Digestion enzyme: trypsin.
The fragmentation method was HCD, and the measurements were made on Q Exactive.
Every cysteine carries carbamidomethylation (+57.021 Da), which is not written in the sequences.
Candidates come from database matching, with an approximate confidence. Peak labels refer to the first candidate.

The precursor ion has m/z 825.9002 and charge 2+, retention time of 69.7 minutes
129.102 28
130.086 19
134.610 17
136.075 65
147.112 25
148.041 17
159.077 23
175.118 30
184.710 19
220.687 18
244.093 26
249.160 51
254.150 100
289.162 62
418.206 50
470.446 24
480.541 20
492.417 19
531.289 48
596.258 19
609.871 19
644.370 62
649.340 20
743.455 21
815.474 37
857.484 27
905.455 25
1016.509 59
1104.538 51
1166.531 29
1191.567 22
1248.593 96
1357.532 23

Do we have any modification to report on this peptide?
None.

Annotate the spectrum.
175.118 y(1) +R, 289.162 y(2) +N, 418.206 y(3) +E, 531.289 y(4) +I, 644.370 y(5) +I, 743.455 y(6) +V, 857.484 y(7) +N, 1104.538 y(9) +SC, 1191.567 y(10) +S, 1248.593 y(11) +G, 159.077 b(2) +AS, 254.150 b(3)-18, 244.093 internal EN

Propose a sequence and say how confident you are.
ASLMGSSCNVIIENR, firm, 99%

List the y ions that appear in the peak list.
y1, y2, y3, y4, y5, y6, y7, y9, y10 and y11.